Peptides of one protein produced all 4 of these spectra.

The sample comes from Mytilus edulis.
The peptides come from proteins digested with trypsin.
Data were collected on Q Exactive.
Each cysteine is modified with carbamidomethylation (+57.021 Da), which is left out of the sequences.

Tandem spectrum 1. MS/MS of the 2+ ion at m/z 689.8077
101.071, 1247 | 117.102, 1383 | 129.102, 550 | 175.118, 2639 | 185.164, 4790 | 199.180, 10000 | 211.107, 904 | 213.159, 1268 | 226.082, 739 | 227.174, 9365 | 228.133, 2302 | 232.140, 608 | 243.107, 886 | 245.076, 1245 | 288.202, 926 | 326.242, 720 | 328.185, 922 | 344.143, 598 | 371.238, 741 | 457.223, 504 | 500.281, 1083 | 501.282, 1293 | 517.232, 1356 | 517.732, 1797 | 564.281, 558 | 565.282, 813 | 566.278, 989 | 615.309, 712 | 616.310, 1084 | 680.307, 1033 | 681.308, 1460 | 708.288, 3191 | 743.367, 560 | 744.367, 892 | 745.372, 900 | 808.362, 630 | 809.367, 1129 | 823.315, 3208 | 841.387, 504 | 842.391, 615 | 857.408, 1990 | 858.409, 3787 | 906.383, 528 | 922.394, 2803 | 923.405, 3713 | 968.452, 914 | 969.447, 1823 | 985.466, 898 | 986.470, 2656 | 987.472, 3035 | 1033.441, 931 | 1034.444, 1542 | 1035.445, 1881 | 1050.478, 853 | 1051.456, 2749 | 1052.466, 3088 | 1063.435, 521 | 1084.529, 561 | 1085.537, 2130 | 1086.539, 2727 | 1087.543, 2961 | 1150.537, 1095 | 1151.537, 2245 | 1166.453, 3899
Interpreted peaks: 175.118: y1, 185.164: a2, 213.159: b2, 232.140: y2, 328.185: b3, 344.143: int. DEV, 457.223: b4, 708.288: y6, 823.315: y7, 1166.453: y10
Best hit: VIDEVDGCCVGR
Confidence: very strong, 99%
Next best: n/a

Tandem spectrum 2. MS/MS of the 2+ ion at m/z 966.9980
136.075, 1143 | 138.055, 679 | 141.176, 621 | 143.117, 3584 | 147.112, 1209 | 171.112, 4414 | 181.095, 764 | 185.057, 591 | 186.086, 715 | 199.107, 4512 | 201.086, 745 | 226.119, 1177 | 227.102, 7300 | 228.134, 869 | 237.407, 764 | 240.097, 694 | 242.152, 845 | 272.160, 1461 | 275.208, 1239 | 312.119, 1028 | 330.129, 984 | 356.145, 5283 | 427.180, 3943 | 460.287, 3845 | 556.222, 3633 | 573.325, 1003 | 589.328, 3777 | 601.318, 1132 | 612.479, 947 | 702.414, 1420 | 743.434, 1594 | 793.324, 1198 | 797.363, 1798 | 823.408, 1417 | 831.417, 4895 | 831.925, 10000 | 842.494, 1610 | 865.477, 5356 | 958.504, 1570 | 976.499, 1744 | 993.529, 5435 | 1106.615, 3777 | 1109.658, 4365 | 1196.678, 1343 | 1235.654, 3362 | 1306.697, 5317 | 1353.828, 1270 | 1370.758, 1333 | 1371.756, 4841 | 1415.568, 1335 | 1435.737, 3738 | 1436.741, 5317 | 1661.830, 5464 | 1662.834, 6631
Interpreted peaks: 136.075: immonium Y, 143.117: a2, 147.112: y1, 171.112: b2, 181.095: int. TP-H2O, 186.086: int. NA, 199.107: int. TP, 201.086: int. EA, 227.102: int. PE, 272.160: b3, 275.208: y2, 312.119: int. EEA-H2O, 330.129: int. EEA, 356.145: int. PEE, 427.180: int. PEEA, 460.287: y4, 556.222: int. PEEAE, 589.328: y5, 702.414: y6, 831.417: y14(2+), 865.477: y7, 976.499: y8-NH3, 993.529: y8, 1106.615: y9, 1235.654: y10, 1306.697: y11, 1435.737: y12, 1436.741: y12 iso1, 1661.830: y14, 1662.834: y14 iso1
Best hit: GLTPEEAELQYLENAKK
Confidence: very strong, 99%
Next best: n/a

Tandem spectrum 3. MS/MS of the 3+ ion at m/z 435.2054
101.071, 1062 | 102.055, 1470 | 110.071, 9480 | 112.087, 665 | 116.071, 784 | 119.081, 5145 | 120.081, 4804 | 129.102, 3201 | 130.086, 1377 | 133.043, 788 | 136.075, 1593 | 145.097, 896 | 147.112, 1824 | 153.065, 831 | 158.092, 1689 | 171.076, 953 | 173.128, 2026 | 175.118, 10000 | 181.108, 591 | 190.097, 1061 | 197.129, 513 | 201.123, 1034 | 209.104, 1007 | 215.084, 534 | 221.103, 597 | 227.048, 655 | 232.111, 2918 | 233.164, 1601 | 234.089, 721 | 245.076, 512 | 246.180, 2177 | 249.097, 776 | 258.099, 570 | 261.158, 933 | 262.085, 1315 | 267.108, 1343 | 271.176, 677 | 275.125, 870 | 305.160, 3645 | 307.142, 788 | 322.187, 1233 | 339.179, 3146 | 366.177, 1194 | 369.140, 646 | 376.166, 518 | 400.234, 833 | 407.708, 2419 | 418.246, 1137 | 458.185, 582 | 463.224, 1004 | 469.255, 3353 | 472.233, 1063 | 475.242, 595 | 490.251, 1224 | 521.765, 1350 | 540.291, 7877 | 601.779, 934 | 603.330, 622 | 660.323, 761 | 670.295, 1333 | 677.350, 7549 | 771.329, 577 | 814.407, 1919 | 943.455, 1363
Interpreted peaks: 102.055: immonium E, 110.071: immonium H, 112.087: immonium R-NH3, 120.081: immonium F, 133.043: immonium C(cam), 158.092: y1-NH3, 175.118: y1, 181.108: int. HA-CO, 209.104: int. HA, 234.089: a2, 249.097: int. EH-H2O, 262.085: b2, 267.108: int. EH, 275.125: int. HH, 305.160: y2-NH3, 322.187: y2, 339.179: y5(2+), 366.177: int. VEH, 407.708: y6(2+), 463.224: y7-H2O(2+), 469.255: y3, 472.233: y7(2+), 521.765: y8(2+), 540.291: y4, 601.779: y9(2+), 660.323: y5-NH3, 677.350: y5, 814.407: y6, 943.455: y7
Best hit: TCVEHHAFFR
Confidence: very strong, 99%
Next best: n/a

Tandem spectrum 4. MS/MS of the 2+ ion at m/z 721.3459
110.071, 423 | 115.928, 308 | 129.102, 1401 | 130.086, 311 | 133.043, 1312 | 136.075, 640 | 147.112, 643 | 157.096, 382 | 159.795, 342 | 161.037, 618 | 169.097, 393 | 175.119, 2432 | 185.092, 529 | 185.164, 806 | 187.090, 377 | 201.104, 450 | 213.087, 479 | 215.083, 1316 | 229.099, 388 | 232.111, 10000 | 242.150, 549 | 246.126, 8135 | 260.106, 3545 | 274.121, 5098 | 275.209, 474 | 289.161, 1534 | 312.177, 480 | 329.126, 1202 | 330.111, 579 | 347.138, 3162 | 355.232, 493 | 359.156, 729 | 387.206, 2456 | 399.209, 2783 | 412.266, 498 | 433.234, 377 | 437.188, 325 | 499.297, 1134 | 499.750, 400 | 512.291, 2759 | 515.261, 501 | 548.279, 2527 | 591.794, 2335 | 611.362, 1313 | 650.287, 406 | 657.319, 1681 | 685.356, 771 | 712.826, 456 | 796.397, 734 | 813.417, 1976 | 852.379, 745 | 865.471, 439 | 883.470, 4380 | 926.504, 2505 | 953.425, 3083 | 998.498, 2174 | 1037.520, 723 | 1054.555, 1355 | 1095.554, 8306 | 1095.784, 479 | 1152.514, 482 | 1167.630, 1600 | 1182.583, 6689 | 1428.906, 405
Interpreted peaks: 110.071: immonium H, 133.043: a1, 157.096: int. SP-CO, 175.119: y1, 185.092: int. SP, 213.087: int. PD, 232.111: a2, 260.106: b2, 312.177: y2, 329.126: b3-H2O, 347.138: b3, 399.209: y3, 433.234: y8-H2O(2+), 499.750: y9(2+), 512.291: y4, 548.279: y10(2+), 591.794: y11(2+), 611.362: y5, 712.826: prec-NH3(2+), 883.470: y8, 998.498: y9, 1095.554: y10, 1182.583: y11
Best hit: CVSPDGSQVISHR
Confidence: very strong, 99%
Next best: n/a

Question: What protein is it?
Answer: Protein 4.1 homolog,Cytoskeletal protein 4.1,Band 4.1-like protein 1,Band 4.1-like protein 2,Protein 4.1,Band 4.1-like protein 3 (MEDL_32026, A0A8S3SC82).